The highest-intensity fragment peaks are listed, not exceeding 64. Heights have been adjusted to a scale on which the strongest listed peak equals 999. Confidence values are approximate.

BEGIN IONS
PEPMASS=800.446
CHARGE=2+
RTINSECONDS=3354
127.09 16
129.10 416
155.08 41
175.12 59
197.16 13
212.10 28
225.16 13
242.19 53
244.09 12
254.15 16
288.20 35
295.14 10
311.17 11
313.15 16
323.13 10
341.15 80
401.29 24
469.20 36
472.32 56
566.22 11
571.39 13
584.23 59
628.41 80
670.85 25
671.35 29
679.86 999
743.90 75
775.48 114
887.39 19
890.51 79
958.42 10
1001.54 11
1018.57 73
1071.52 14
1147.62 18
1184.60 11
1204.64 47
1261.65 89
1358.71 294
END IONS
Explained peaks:
175.12  y1
288.20  y2
401.29  y3
472.32  y4
571.39  y5
628.41  y6
775.48  y7
890.51  y8
1018.57  y9
1147.62  y10
1204.64  y11
1261.65  y12
1358.71  y13
679.86  y13²⁺
743.90  y14²⁺
242.19  b2
1001.54  y9-NH3
670.85  y13-H2O²⁺
671.35  y13-NH3²⁺
225.16  b2-NH3
127.09  int(PG-CO)
155.08  int(PG)
212.10  int(PGG)
244.09  int(QD)
341.15  int(PGGE)
469.20  int(PGGEQ)
584.23  int(PGGEQD)
Proposed peptides:
  LKPGGEQDFGVAIIR - confident, 99%
Modified residues: none
Molecular formula: C72H118N20O21
Monoisotopic mass: 1598.8780 Da
Intensity explained: 81%
Backbone bonds with an ion: 14 of 14
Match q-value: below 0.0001
Organism: Myxococcus xanthus
Stretches of unproven order: none

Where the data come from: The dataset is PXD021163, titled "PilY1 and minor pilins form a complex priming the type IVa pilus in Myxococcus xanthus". Sample origin: Myxococcus xanthus DK 1622. Peptides were produced with trypsin as the protease. MS instrument: Q Exactive.